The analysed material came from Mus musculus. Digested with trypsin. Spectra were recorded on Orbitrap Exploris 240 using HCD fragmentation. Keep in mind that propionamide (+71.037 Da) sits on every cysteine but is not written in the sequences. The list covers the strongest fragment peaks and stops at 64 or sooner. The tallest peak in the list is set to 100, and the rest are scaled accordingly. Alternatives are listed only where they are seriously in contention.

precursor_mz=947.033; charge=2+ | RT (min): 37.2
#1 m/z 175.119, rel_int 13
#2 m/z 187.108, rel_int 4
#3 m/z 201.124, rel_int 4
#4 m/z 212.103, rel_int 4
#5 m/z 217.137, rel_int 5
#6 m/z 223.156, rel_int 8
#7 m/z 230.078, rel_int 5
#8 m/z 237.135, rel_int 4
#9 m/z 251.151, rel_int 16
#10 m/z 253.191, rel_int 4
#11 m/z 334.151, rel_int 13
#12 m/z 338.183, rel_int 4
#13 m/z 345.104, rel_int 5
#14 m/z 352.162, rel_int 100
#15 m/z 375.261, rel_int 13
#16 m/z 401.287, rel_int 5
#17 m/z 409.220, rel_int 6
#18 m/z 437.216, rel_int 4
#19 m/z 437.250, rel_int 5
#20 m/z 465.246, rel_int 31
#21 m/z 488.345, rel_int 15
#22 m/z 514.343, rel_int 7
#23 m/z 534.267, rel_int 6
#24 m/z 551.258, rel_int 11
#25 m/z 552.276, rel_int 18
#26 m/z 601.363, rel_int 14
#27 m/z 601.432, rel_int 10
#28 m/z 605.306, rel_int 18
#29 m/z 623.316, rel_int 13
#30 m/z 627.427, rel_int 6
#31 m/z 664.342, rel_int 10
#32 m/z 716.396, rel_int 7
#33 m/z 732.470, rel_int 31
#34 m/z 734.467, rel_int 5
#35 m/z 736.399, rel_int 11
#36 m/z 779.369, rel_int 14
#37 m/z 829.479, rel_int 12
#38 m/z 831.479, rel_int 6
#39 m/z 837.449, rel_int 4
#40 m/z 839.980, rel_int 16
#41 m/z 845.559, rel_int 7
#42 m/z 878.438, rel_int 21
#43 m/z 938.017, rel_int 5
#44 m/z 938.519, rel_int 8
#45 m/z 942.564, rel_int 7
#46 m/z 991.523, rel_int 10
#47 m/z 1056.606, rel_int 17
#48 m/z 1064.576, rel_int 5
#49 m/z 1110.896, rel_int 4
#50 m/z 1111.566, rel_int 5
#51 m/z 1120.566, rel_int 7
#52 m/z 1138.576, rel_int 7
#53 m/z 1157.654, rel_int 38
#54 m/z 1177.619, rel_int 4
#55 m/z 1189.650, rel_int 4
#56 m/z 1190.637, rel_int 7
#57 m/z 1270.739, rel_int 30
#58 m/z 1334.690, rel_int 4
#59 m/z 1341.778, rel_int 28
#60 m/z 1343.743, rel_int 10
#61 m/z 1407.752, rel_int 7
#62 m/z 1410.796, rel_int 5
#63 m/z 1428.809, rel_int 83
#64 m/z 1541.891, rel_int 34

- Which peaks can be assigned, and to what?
  y1 175.119
y3 401.287
y5 601.363
y6 716.396
y7 829.479
y8 942.564
y9 1056.606
y10 1157.654
y11 1270.739
y12 1341.778
y13 1428.809
y14 1541.891
y15 2+ 839.980
b3 352.162
b4 465.246
b5 552.276
b6 623.316
b7 736.399
b8 837.449
b10 1064.576
y13-H2O 1410.796
b3-H2O 334.151
b5-H2O 534.267
b6-H2O 605.306
a2 187.108
a4 437.250
precursor-H2O 2+ 938.017
precursor-NH3 2+ 938.519
int LS 201.124
int HL-CO 223.156
int VH 237.135
int HL 251.151
int HLS 338.183
int HLSA 409.220

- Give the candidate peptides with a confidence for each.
  DVHLSALTNILDAELIR
Estimated confidence: 90%

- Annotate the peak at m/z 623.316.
  m/z 623.316 is identified as b6, representing the first 6 residues (DVHLSA), charge 1+.

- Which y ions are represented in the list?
  y1, y3, y5, y6, y7, y8, y9, y10, y11, y12, y13, y14 and y15.

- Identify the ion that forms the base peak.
  You are looking at b3 at m/z 352.162, which corresponds to the first 3 residues (DVH), charge 1+.

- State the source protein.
  Plasminogen activator inhibitor 1 (Serpine1, P22777), residues 267 to 283.